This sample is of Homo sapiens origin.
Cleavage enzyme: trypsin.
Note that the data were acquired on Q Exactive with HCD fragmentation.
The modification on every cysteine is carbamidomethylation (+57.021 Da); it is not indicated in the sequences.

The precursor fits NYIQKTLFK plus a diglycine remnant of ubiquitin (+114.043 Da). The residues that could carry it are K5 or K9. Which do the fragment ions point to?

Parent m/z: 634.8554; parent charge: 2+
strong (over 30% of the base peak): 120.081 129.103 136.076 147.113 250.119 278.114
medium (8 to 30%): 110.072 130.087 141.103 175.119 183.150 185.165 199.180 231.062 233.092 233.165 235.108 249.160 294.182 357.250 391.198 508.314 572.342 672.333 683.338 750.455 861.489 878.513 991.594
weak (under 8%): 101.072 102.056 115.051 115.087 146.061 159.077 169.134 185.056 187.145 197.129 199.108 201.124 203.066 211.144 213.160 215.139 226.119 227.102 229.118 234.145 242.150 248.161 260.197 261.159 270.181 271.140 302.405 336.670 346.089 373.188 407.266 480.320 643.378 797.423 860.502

With the modification at K5, the peptide reads NYIQK(gg)TLFK. A fit to y1 at 147.113, y2 at 294.182 and y4 at 508.314 is obtained with K5 and not with K9.

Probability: 99%
Matched peaks:
- Imm-Q, 101.072
- Imm-F, 120.081
- y1-H2O, 129.103
- y1-NH3, 130.087
- Imm-Y, 136.076
- y1, 147.113
- TL-CO internal, 187.145
- TL-H2O internal, 197.129
- TL internal, 215.139
- LF-CO internal, 233.165
- IQ internal, 242.150
- a2, 250.119
- LF internal, 261.159
- b2, 278.114
- y2, 294.182
- b3-H2O, 373.188
- b3, 391.198
- y3, 407.266
- y4, 508.314
- y5, 750.455
- y6-H2O, 860.502
- y6-NH3, 861.489
- y6, 878.513
- y7, 991.594